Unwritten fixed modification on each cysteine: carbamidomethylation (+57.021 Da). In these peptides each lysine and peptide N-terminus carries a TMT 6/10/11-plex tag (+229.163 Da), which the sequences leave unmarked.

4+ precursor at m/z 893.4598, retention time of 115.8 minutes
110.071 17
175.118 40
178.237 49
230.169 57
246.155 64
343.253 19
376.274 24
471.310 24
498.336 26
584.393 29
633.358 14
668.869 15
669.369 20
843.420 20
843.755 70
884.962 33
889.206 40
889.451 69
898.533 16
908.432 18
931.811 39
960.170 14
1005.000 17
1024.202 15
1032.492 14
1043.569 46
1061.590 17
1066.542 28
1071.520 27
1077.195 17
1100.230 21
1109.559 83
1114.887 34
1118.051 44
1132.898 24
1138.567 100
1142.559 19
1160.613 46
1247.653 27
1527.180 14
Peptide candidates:
1) LQLLCGEHRPENEEELEKELYQEAR, 90%
Monoisotopic mass: 3569.8190 Da | Mass error: -2.5 ppm | Intensity explained: 44% | Bond coverage: 10 of 24 | Order not fixed by the main ion series: L4-E7, H8-R9, P10-E11, N12-E15, L16-E17, K18-E23
Explained peaks:
110.071 17 Imm-H
175.118 40 y1
178.237 49 ?
230.169 57 whole tag
246.155 64 y2
343.253 19 b1
376.274 24 ?
471.310 24 b2
498.336 26 ?
584.393 29 b3
633.358 14 y8²⁺
668.869 15 b9²⁺
669.369 20 b9²⁺ M+1
843.420 20 y18³⁺
843.755 70 ?
884.962 33 ?
889.206 40 prec-NH3⁴⁺
889.451 69 prec-NH3⁴⁺ M+1
898.533 16 ?
908.432 18 ?
931.811 39 ?
960.170 14 ?
1005.000 17 y14²⁺
1024.202 15 ?
1032.492 14 b15²⁺
1043.569 46 b7
1061.590 17 ?
1066.542 28 ?
1071.520 27 ?
1077.195 17 ?
1100.230 21 ?
1109.559 83 ?
1114.887 34 ?
1118.051 44 y16²⁺
1132.898 24 b24³⁺
1138.567 100 ?
1142.559 19 ?
1160.613 46 ?
1247.653 27 ?
1527.180 14 ?

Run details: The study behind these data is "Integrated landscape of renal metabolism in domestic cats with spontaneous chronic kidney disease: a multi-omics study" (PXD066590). Sample species: Felis catus. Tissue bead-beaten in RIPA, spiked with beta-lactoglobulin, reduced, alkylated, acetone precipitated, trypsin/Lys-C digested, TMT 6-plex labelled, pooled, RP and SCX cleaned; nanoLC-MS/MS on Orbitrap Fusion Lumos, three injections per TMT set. Experimental condition: material: kidney cortex. The digestion used trypsin. Instrument of acquisition: Orbitrap Fusion Lumos.